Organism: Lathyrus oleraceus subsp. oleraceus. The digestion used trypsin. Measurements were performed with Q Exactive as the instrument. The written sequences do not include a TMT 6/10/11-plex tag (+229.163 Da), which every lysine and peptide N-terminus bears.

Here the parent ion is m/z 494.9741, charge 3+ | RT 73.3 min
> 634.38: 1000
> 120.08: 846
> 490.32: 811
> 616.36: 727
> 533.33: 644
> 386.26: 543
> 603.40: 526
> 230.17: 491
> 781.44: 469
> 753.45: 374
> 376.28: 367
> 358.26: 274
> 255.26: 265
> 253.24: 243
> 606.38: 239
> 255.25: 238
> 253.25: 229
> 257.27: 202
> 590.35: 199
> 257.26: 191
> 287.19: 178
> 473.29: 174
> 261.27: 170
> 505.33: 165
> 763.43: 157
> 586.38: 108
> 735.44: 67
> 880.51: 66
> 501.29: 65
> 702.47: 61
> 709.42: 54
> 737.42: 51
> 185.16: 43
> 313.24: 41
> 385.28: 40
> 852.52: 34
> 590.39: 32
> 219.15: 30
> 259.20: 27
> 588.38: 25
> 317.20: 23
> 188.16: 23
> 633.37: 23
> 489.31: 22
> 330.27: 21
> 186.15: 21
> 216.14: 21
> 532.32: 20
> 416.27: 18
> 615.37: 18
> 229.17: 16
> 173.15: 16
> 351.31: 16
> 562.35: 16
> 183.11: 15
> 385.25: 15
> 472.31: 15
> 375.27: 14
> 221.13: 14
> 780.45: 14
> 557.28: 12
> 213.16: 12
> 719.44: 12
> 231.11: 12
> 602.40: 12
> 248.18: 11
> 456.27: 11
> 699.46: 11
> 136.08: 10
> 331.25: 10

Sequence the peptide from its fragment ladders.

The 3+ precursor ion, m/z 494.9741, has neutral mass 1481.900 Da.

Series: y; read from: C-terminus; start: water plus a proton (19.018):
y1 376.28: +357.26 = K(+229.16)
y2 490.32: +114.04 = N
y3 603.40: +113.08 = L/I
y4 702.47: +99.07 = V
From the last y ion to the intact peptide (MH+): 780.44 = an open gap

b ladder (N-terminus first), start = proton (1.007):
b1 287.19: +286.18 = G with the terminal +229.16
b2 386.26: +99.07 = V
b3 533.33: +147.07 = F
b4 634.38: +101.05 = T
b5 781.44: +147.06 = F
b6 880.51: +99.07 = V
(MH+ - H2O) less the final b ion: 584.39 = an open gap

With a calculated mass of 1481.901 Da, GVFTFVLNK is the matched peptide. The mass differences alone cannot distinguish L from I.

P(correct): 99%
Fragment matches: 634.38 b4 | 120.08 imm(F) | 490.32 y2 | 616.36 b4-H2O | 533.33 b3 | 386.26 b2 | 603.40 y3 | 230.17 tag ion | 781.44 b5 | 753.45 a5 | 376.28 y1 | 358.26 a2 | 606.38 a4 | 590.35 y8-NH3++ | 287.19 b1 | 473.29 y2-NH3 | 505.33 a3 | 763.43 b5-H2O | 586.38 y3-NH3 | 880.51 b6 | 702.47 y4 | 185.16 int. VL-CO | 852.52 a6 | 259.20 a1 | 472.31 y2-H2O | 213.16 int. VL